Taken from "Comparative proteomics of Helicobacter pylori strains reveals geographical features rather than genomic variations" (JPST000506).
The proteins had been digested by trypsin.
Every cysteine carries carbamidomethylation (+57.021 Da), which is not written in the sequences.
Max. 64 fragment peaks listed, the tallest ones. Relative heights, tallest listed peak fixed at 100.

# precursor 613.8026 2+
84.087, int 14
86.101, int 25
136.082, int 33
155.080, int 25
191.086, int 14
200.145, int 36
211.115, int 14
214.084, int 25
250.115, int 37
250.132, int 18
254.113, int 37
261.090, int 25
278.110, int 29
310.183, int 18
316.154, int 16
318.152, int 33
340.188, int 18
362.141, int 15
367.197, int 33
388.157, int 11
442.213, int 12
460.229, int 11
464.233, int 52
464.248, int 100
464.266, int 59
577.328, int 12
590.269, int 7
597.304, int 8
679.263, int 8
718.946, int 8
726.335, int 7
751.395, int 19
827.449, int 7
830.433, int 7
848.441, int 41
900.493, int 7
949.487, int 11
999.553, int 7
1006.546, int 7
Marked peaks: 367.197 -> y3 +GYK | 464.248 -> y4 +P | 577.328 -> y5 +L | 751.395 -> y7 +SS | 848.441 -> y8 +P | 949.487 -> y9 +T | 278.110 -> b2 +NY | 830.433 -> y8-H2O | 250.115 -> a2
Putative IDs: {"NYTPSSLPGYK": "99%"}
Mods: none
Elemental formula: C56H83N13O18
Calculated mass: 1225.5979 Da
Matched intensity: 33%
Protein's organism: Helicobacter pylori
Peptide ends: one end was not made by the enzyme